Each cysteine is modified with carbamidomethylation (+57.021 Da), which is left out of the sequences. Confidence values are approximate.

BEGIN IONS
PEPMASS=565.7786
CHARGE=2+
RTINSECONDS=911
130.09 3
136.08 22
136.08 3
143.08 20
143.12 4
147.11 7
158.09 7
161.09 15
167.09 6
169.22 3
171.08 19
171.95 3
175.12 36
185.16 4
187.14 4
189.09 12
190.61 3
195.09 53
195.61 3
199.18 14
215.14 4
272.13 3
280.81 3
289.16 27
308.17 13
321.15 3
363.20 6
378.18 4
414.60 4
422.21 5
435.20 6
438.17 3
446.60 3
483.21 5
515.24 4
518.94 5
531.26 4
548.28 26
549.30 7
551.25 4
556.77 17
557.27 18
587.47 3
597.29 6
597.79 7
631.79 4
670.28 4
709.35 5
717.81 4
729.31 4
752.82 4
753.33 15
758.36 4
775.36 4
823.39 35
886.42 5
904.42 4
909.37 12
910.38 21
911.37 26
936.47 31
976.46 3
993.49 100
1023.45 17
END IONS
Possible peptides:
1) HGINCFINR (99%)
Modified residues: only the fixed ones | Error: -2.2 ppm | Intensity explained: 50% | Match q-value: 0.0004 | Protein's organism: Homo sapiens | Observed mass: 1129.543 Da
Peak annotations:
y(1): 175.12
y(2): 289.16
y(5): 709.35
y(6): 823.39
y(7): 936.47
y(8): 993.49
b(2): 195.09
b(3): 308.17
b(4): 422.21
b(6): 729.31
y(1)-NH3: 158.09
y(2)-NH3: 272.13
y(8)-NH3: 976.46
a(2): 167.09
precursor-H2O²⁺: 556.77
precursor-NH3²⁺: 557.27

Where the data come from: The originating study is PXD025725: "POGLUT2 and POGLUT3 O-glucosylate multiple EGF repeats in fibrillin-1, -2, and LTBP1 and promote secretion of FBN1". Organism of origin: Homo sapiens. Experimental condition: strain: HEK293T; material: recombinant protein purified from conditioned medium; genotype: wild type; protein: FBN2 C-terminal fragment. The protease here was trypsin. Recorded with HCD fragmentation (instrument: Q Exactive).